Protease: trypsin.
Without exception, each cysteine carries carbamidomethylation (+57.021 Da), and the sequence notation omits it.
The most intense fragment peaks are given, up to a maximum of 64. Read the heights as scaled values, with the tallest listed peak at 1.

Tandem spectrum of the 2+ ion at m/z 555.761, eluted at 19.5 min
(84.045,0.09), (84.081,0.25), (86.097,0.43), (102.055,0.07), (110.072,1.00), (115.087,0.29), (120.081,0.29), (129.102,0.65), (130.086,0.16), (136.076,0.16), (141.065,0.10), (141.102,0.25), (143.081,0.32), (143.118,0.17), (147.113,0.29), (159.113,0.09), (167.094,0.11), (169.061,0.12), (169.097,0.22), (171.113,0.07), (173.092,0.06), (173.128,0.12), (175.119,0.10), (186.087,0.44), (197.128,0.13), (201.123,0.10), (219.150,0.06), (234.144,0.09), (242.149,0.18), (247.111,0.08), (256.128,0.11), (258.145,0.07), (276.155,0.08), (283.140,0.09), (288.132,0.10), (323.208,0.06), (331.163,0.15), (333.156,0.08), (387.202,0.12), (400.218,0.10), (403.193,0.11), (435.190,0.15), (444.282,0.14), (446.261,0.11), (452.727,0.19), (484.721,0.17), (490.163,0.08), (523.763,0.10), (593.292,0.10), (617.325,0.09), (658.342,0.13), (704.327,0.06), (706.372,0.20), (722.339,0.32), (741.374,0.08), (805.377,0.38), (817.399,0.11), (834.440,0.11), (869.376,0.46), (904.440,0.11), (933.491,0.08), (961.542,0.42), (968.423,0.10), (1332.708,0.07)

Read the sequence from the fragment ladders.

The neutral mass is 1109.507 Da for the 2+ precursor at m/z 555.761.

y ions, from the C-terminus, starting at water plus a proton (19.018):
y1 147.113: +128.095 = K
y2 276.155: +129.042 = E
y4 446.261: +170.106 = tentatively A + V, or G + L/I, order unknown
y5 593.292: +147.031 = M(+15.99)
y6 722.339: +129.047 = E
y7 869.376: +147.037 = M(+15.99)
From: last y ion; to: whole peptide (MH+); difference: 241.14 = tentatively L/I + Q, order unknown

b ions in order from the N-terminus, measured from a proton (1.007):
b2 143.081: +142.074 = a mass that would fit A + A
b3 242.149: +99.068 = V

The steps fix <gap 142.074>VM[+15.9949]EM[+15.9949]<gap 170.106>EK, where a mass stands for residues that they leave open.

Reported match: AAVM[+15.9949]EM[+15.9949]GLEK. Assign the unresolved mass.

- AA: calculated 142.074, observed 142.074
- GL: calculated 170.106, observed 170.106
Calculated mass 1109.510 Da; observed 1109.507 Da.

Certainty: 0.99
Peak identities:
immonium E-H2O 84.045
immonium K-NH3 84.081
immonium L/I 86.097
immonium E 102.055
a2 115.087
y1-H2O 129.102
y1-NH3 130.086
b2 143.081
y1 147.113
b3 242.149
y2-H2O 258.145
y2 276.155
y7-CH4SO²⁺ 403.193
y7²⁺ 435.190
y4 446.261
y8-CH4SO²⁺ 452.727
y8²⁺ 484.721
precursor-CH4SO²⁺ 523.763
y5 593.292
y6-CH4SO 658.342
y6-H2O 704.327
y6 722.339
y7-CH4SO 805.377
y7 869.376
y8-CH4SO 904.440